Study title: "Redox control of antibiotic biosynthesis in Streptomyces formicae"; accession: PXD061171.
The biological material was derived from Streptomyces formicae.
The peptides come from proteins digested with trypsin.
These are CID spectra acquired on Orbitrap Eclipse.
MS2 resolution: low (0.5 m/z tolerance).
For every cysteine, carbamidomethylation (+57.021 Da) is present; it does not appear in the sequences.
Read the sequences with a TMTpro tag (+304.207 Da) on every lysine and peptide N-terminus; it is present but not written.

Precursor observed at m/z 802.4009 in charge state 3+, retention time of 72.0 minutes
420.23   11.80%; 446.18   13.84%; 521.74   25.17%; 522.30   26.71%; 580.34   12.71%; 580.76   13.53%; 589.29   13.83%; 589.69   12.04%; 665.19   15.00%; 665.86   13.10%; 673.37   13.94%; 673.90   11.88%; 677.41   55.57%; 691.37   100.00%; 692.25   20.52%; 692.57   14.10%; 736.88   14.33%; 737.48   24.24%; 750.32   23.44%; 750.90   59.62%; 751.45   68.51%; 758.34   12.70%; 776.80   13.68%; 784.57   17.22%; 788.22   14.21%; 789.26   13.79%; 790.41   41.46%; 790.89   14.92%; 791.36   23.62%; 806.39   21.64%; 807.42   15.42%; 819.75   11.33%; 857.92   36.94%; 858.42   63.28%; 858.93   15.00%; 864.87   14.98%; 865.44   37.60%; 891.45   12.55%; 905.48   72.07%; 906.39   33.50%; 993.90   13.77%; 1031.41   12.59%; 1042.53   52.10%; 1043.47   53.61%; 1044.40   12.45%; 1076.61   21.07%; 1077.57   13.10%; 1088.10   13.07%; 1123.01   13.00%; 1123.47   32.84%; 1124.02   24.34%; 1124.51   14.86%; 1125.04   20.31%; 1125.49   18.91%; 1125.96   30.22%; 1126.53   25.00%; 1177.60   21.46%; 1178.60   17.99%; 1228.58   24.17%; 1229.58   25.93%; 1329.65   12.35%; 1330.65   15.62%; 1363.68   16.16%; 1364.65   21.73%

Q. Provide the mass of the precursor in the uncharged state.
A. With 1.00728 as the proton mass, (m/z − 1.00728) × 3 = 2404.181 Da.

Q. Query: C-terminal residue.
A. Arginine (R).

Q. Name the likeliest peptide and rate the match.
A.
  DAADITGQTWHVDGGMTIGR (confidence 99%)

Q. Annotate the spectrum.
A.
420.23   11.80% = b1; 446.18   13.84% = y4 or b6^2; 521.74   25.17% = y10^2; 522.30   26.71% = ?; 580.34   12.71% = ?; 580.76   13.53% = ?; 589.29   13.83% = ?; 589.69   12.04% = ?; 665.19   15.00% = y12^2; 665.86   13.10% = ?; 673.37   13.94% = y7-18 or b10-18^2; 673.90   11.88% = ?; 677.41   55.57% = b4; 691.37   100.00% = y7; 692.25   20.52% = y7+i; 692.57   14.10% = ?; 736.88   14.33% = ?; 737.48   24.24% = ?; 750.32   23.44% = ?; 750.90   59.62% = b11^2; 751.45   68.51% = ?; 758.34   12.70% = y14^2; 776.80   13.68% = ?; 784.57   17.22% = ?; 788.22   14.21% = ?; 789.26   13.79% = ?; 790.41   41.46% = b5; 790.89   14.92% = ?; 791.36   23.62% = ?; 806.39   21.64% = y8; 807.42   15.42% = ?; 819.75   11.33% = ?; 857.92   36.94% = ?; 858.42   63.28% = b13^2; 858.93   15.00% = ?; 864.87   14.98% = y16^2; 865.44   37.60% = ?; 891.45   12.55% = b6; 905.48   72.07% = y9; 906.39   33.50% = y9+i; 993.90   13.77% = ?; 1031.41   12.59% = ?; 1042.53   52.10% = y10; 1043.47   53.61% = ?; 1044.40   12.45% = ?; 1076.61   21.07% = b8; 1077.57   13.10% = b8+i; 1088.10   13.07% = ?; 1123.01   13.00% = ?; 1123.47   32.84% = ?; 1124.02   24.34% = ?; 1124.51   14.86% = ?; 1125.04   20.31% = ?; 1125.49   18.91% = ?; 1125.96   30.22% = ?; 1126.53   25.00% = ?; 1177.60   21.46% = b9; 1178.60   17.99% = b9+i; 1228.58   24.17% = y11; 1229.58   25.93% = ?; 1329.65   12.35% = y12; 1330.65   15.62% = ?; 1363.68   16.16% = b10; 1364.65   21.73% = ?

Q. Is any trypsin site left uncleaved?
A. Missed sites: 0.